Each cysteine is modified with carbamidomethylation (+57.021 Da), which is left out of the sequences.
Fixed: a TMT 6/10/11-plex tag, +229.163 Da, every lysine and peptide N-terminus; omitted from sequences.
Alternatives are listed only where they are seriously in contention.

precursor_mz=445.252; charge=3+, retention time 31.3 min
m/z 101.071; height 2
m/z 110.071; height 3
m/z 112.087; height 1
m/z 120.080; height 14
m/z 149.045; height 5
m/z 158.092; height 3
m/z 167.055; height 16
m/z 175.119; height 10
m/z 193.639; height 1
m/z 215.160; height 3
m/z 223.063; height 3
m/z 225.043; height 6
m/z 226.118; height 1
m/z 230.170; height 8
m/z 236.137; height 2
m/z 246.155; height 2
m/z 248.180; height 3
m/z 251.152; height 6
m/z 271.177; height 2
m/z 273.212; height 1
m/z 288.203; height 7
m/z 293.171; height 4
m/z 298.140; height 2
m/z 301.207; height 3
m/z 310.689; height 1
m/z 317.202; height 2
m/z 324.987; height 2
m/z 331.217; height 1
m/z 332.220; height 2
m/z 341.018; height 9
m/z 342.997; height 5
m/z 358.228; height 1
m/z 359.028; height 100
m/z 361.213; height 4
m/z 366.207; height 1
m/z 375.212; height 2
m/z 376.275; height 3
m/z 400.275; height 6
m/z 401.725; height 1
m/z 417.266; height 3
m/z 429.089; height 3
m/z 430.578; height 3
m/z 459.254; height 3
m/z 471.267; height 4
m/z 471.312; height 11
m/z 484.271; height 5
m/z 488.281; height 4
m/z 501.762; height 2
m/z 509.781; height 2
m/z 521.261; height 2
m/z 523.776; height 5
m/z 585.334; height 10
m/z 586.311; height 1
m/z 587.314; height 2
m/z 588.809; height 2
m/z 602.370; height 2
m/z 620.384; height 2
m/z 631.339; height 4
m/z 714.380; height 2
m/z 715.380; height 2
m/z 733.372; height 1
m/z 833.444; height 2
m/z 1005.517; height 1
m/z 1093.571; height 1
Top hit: RDFTPAELR
Confidence: confident, 99%
Modified residues: only the fixed ones
Molecular formula: C56[13C]4H97N16[15N]O17
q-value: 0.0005
Protein: Membrane-associated progesterone receptor component 1 (PGRMC1, A0ABI7VWR1)
Position in protein: 71-79
Protein's organism: Felis catus
Neutral mass: 1332.734 Da
Assigned peaks: R-NH3 immonium = 112.087, F immonium = 120.080, y_1-NH3 = 158.092, y_1 = 175.119, b_1++ = 193.639, whole tag = 230.170, b_2++ = 251.152, y_2-NH3 = 271.177, y_2 = 288.203, y_5++ = 293.171, internal-PAE = 298.140, b_4-H2O++ = 366.207, b_4++ = 375.212, b_6++ = 459.254, b_2-NH3 = 484.271, y_4 = 488.281, b_7++ = 523.776, y_5 = 585.334, b_3-NH3 = 631.339, y_7 = 833.444

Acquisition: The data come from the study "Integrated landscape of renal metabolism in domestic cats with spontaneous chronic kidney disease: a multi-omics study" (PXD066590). Biological source: Felis catus. Experimental condition: material: kidney medulla. Enzyme used for proteolysis: trypsin. The instrument was Orbitrap Fusion Lumos.